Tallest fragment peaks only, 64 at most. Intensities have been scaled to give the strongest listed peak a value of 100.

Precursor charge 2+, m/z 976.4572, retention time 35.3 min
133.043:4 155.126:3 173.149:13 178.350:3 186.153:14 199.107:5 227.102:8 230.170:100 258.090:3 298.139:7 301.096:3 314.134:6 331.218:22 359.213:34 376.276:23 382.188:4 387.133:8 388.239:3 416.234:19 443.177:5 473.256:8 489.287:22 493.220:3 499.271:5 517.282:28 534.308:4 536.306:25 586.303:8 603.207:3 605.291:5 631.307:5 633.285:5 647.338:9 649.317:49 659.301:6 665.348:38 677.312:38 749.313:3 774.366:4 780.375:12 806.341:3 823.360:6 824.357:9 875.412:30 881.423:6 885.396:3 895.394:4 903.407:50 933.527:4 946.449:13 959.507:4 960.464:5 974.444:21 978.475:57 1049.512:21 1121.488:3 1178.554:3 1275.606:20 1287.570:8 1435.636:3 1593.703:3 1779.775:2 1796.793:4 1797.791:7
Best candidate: (+229.16)-EGTC(+57.02)PEAPTDEC(+57.02)K(+229.16)
Est. probability: 99%
Molecular formula: C74[13C]8H132N18[15N]2O30S2
Explained intensity: 85%
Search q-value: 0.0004
Neutral mass: 1950.900 Da
Stretches of unproven order: none
Fragment matches: 376.276 y1; 536.306 y2; 665.348 y3; 780.375 y4; 881.423 y5; 978.475 y6; 1049.512 y7; 1178.554 y8; 1275.606 y9; 1435.636 y10; 1593.703 y12; 359.213 b1; 416.234 b2; 517.282 b3; 677.312 b4; 774.366 b5; 903.407 b6; 974.444 b7; 1287.570 b10; 647.338 y3-H2O; 960.464 y6-H2O; 499.271 b3-H2O; 659.301 b4-H2O; 885.396 b6-H2O; 331.218 a1; 388.239 a2; 489.287 a3; 649.317 a4; 875.412 a6; 946.449 a7; 199.107 internal PT; 227.102 internal PE; 258.090 internal C(+57.02)P; 298.139 internal PEA; 314.134 internal PTD; 387.133 internal C(+57.02)PE; 443.177 internal PTDE; 603.207 internal PTDEC(+57.02); 133.043 immonium C(cam); 230.170 cleaved tag

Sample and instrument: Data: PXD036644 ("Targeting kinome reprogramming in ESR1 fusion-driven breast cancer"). Species listed for the study: Homo sapiens and Mus musculus. The sample: material: patient-derived xenograft tumor; clinical group: ER-positive breast cancer; fraction: 04. Peptides were produced with trypsin as the protease. The mass spectrometer used was LTQ Orbitrap, with HCD as the fragmentation method.